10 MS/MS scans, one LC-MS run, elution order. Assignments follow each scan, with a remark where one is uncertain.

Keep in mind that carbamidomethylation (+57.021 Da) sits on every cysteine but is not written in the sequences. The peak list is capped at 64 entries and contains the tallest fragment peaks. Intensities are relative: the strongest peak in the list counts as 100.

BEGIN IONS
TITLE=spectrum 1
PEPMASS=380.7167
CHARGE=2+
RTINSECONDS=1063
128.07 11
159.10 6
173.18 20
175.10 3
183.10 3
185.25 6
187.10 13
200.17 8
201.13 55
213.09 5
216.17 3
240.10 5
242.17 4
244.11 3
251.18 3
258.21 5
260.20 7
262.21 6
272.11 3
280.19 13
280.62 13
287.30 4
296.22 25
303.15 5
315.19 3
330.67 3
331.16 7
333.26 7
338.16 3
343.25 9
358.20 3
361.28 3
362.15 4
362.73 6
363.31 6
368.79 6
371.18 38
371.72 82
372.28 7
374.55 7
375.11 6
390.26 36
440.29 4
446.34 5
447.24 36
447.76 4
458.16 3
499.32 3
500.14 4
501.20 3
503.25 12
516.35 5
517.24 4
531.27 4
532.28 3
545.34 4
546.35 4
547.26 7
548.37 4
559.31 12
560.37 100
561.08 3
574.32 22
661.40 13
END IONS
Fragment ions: 371.72 (parent-18(2+)); 371.18 (b4); 390.26 (y4); 574.32 (y6); 187.10 (b2); 661.40 (y7); 503.25 (y5); 343.25 (a4); 333.26 (y3); 159.10 (a2); 262.21 (y2); 240.10 (b3-18); 258.21 (b3); 244.11 (y2-18); 175.10 (y1); 499.32 (b6); 315.19 (y3-18)
Peptide: VSALGASR
Est. probability: 98%
Matched intensity: 37%; Measured neutral mass: 759.419 Da

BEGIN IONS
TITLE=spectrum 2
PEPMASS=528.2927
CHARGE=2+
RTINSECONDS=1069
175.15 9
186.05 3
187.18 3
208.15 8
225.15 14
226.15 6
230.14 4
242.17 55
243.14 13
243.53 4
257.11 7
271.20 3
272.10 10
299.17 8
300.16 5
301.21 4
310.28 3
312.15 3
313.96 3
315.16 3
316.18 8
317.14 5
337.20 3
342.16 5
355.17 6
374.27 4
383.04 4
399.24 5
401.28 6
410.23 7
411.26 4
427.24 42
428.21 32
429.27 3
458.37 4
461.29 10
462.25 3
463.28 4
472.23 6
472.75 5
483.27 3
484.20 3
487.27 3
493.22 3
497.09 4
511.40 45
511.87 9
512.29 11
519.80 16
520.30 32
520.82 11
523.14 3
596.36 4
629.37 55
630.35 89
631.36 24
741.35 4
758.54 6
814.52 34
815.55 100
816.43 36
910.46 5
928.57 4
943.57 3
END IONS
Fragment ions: none made
Peptide: none found
Measured neutral mass: 1054.571 Da

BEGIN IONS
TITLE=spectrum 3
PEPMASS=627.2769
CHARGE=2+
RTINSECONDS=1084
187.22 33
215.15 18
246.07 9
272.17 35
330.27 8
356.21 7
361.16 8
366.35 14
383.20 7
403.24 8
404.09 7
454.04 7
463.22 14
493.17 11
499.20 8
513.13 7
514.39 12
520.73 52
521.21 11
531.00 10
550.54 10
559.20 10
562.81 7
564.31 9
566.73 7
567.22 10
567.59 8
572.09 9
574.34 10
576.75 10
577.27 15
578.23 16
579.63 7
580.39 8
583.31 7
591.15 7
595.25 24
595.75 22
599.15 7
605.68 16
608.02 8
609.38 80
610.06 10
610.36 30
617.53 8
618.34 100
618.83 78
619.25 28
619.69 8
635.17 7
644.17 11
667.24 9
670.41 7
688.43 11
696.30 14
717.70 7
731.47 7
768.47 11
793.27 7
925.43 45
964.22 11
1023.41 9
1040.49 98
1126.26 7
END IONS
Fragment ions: none made
Peptide: no peptide assigned
Measured neutral mass: 1252.539 Da

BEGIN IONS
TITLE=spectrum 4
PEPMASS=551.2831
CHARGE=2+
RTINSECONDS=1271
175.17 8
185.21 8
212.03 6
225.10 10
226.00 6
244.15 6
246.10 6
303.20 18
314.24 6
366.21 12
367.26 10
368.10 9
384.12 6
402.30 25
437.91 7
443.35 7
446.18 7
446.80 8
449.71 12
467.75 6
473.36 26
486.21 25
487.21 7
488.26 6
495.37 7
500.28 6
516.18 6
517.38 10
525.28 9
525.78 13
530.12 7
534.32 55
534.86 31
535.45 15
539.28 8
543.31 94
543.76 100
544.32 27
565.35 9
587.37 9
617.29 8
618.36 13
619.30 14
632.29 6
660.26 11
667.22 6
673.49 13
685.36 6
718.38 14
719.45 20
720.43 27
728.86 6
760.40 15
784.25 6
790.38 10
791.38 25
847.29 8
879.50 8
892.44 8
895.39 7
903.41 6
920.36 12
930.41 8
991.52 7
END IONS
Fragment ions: none made
Peptide: unknown
Measured neutral mass: 1100.552 Da

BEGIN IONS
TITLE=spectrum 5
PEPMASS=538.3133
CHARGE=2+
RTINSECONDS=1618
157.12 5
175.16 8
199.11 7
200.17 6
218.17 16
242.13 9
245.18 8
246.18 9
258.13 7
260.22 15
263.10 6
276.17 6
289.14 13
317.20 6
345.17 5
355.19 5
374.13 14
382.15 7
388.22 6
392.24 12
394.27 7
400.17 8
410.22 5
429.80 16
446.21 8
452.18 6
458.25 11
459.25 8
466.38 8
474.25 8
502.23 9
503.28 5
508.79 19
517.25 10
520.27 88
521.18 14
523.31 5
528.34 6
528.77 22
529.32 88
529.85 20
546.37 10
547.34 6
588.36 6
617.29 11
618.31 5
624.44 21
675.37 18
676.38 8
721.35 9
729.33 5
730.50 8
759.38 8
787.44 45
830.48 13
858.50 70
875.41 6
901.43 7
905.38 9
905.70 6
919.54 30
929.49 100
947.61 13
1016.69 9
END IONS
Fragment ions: none made
Peptide: none found
Measured neutral mass: 1074.612 Da

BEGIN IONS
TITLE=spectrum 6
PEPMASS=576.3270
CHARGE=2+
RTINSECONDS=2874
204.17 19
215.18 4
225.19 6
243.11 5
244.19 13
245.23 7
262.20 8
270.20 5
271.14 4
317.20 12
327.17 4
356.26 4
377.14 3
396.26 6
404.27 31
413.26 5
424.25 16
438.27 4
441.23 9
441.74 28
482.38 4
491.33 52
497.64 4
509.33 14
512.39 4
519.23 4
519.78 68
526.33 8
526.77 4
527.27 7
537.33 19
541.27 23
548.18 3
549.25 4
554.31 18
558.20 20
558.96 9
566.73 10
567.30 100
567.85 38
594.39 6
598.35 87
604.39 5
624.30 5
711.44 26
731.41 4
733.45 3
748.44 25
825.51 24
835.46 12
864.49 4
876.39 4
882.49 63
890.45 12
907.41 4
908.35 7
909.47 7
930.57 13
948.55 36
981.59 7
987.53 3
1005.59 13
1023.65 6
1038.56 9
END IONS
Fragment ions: none made
Peptide: no reliable match
Measured neutral mass: 1150.639 Da

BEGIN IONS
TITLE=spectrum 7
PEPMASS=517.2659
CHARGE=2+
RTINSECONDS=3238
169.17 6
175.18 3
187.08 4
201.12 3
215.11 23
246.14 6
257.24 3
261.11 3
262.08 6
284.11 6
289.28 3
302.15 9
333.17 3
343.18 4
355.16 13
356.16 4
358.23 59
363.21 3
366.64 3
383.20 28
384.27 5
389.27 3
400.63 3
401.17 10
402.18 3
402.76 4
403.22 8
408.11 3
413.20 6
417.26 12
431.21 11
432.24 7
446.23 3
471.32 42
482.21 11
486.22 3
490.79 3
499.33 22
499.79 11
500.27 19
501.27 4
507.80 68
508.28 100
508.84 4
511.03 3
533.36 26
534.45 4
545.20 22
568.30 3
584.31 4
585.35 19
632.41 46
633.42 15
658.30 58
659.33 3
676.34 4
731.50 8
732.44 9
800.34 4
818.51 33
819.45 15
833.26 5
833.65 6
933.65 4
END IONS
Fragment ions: 508.28 (parent-18(2+)); 358.23 (y3); 658.30 (b6-18); 471.32 (y4); 545.20 (b5-18); 585.35 (y5); 417.26 (y7(2+)); 431.21 (b4-18); 732.44 (y6); 302.15 (b3); 284.11 (b3-18); 676.34 (b6); 201.12 (b2); 568.30 (y5-17); 261.11 (y2)
Peptide: EATFNLPNK
Est. probability: 98%
Matched intensity: 42%; Protein: NAD-dependent epimerase/dehydratase domain-containing protein (AB1Y20_001196, A0AB34K807); Residues: 932-940; Measured neutral mass: 1032.517 Da

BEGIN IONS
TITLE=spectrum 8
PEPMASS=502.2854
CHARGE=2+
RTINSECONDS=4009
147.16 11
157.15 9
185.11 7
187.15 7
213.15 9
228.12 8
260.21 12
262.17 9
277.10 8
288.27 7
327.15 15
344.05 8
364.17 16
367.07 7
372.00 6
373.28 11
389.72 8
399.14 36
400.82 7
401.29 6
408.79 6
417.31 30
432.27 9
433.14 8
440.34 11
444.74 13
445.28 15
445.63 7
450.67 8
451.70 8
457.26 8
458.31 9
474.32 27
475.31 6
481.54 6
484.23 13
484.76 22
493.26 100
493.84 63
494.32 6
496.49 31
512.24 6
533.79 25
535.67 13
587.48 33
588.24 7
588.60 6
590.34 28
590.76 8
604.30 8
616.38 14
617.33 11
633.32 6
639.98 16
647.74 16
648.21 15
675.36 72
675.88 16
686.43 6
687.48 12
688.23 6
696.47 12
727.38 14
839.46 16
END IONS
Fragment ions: 493.26 (parent-18(2+)); 399.14 (b4-18); 587.48 (y5); 417.31 (b4); 474.32 (y4); 839.46 (b8-18); 260.21 (y2 or a3); 373.28 (y3); 147.16 (y1); 213.15 (b2-18); 288.27 (b3); 475.31 (y4 iso1); 512.24 (b5-18)
Peptide: ETGELTLLK
Est. probability: 90%
Matched intensity: 31%; Protein: Uncharacterized protein (AB1Y20_023066, A0AB34JDB2); Residues: 49-57; Measured neutral mass: 1002.556 Da

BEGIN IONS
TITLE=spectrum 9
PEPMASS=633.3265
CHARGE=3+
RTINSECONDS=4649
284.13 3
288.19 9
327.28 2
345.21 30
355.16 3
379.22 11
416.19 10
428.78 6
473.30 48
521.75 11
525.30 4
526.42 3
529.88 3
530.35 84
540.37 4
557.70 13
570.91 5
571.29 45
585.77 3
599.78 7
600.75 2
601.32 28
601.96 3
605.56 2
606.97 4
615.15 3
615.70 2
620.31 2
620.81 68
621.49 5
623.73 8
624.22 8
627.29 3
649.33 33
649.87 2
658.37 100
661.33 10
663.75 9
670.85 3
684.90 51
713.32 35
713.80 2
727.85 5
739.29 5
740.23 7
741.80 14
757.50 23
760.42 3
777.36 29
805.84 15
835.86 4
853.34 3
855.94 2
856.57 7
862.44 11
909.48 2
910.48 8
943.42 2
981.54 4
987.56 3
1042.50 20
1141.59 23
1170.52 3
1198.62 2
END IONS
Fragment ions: none made
Peptide: no peptide assigned
Measured neutral mass: 1896.958 Da

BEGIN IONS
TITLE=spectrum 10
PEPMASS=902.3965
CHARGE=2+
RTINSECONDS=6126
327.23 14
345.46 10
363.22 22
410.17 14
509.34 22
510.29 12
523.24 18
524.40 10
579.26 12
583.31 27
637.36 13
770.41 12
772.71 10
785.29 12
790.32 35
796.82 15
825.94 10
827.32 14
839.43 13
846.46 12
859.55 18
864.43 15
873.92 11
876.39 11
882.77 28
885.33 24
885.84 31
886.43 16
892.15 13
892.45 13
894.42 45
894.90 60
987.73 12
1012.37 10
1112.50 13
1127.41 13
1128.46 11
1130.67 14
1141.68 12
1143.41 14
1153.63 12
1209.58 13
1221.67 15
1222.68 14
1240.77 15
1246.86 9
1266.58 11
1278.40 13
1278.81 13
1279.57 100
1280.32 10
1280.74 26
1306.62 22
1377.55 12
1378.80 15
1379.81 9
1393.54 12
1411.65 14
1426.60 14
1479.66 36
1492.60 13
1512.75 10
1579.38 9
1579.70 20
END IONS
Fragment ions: none made
Peptide: unknown
Measured neutral mass: 1802.778 Da

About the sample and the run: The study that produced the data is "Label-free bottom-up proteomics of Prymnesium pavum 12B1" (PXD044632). Origin (species): Prymnesium parvum. Conditions of this sample: strain: 12B1; material: lyophilized cell pellet; extract: tryptic peptides (urea/SDS lysate). Protein cleavage by trypsin. The mass spectrometer used was Orbitrap Fusion, with CID as the fragmentation method. Fragments were measured at unit resolution, so match them within 0.5 m/z.